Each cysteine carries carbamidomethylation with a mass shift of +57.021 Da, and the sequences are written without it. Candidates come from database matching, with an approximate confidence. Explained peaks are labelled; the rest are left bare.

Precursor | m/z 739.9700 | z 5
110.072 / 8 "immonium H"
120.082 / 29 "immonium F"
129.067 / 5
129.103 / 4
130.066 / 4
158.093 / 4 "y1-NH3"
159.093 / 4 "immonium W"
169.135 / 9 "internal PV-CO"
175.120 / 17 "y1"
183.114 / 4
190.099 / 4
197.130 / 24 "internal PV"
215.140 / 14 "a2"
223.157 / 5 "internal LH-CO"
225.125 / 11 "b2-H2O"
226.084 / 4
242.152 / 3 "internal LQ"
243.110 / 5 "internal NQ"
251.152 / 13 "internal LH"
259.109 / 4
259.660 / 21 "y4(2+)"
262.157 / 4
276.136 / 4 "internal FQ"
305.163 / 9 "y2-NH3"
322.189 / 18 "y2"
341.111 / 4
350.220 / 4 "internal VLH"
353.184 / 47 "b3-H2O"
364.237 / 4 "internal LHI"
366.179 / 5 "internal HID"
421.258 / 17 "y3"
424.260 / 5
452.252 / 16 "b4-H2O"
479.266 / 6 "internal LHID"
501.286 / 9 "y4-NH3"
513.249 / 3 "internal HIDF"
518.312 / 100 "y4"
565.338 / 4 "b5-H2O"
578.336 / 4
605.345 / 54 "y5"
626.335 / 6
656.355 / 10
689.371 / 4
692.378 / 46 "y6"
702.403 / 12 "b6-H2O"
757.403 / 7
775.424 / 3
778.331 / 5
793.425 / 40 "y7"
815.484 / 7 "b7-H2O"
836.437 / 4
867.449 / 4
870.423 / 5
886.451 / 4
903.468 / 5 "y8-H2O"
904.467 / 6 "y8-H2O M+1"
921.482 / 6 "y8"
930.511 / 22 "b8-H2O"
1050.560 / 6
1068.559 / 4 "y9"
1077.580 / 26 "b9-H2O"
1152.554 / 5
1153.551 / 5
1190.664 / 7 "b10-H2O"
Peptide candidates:
1. ELQVLHIDFLNQDNAVSHHTWEFQTSSPVFR isolated at M+1, probability 0.85
PTMs: none | Elemental formula: C167H244N46O50 | Bond coverage: 9 of 30 | Source protein: Protein-glutamine gamma-glutamyltransferase 4 (TGM4, P49221) | Taxon: Homo sapiens

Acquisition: The sample comes from Homo sapiens. enzyme=trypsin. Fragmented using HCD.